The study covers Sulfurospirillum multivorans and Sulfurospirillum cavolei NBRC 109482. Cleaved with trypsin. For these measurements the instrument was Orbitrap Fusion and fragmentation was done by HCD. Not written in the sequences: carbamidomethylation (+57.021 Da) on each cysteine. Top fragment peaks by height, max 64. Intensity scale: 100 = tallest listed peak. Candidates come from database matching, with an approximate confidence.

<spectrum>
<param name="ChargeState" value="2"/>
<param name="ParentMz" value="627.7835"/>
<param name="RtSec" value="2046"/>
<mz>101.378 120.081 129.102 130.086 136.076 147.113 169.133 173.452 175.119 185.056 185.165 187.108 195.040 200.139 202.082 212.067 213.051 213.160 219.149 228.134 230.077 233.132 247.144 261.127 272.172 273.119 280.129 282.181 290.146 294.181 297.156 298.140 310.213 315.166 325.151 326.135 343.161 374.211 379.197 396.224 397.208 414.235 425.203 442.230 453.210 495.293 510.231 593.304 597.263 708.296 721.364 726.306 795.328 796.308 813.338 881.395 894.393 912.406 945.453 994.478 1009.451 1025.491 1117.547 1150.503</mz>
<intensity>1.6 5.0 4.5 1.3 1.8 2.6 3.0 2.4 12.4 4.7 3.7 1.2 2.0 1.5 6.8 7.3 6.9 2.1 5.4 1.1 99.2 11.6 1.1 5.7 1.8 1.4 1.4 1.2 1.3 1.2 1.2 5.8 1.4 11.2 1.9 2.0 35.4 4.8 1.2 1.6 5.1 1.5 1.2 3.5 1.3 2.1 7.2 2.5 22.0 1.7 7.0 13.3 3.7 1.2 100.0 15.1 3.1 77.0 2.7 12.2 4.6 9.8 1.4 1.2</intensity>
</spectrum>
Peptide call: DNIVSESGYDR (99%)
Modifications: none
Precursor error: +0.0 ppm
Explained intensity: 78%
Bonds covered: 9 of 10
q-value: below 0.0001
Observed mass: 1253.552 Da
Peak labels: immonium Y at 136.08; y(1) at 175.12; int(IV-CO) at 185.17; int(VS) at 187.11; int(NI-CO) at 200.14; a(2) at 202.08; b(2)-H2O at 212.07; b(2)-NH3 at 213.05; int(IV) at 213.16; int(NI) at 228.13; b(2) at 230.08; y(2)-NH3 at 273.12; y(2) at 290.15; a(3) at 315.17; b(3)-H2O at 325.15; b(3)-NH3 at 326.14; b(3) at 343.16; a(4) at 414.24; b(4)-NH3 at 425.20; b(4) at 442.23; y(3) at 453.21; y(4) at 510.23; y(5) at 597.26; y(6)-H2O at 708.30; y(6) at 726.31; y(7)-H2O at 795.33; y(7)-NH3 at 796.31; y(7) at 813.34; y(8)-H2O at 894.39; y(8) at 912.41; y(9) at 1025.49
Further peaks fit a co-eluting peptide: M[Oxidation]IICGASAYPR (2+), giving b(2) at 261.13; y(2) at 272.17; b(3) at 374.21; y(5) at 593.30; y(7) at 721.36; y(8) at 881.40; y(9) at 994.48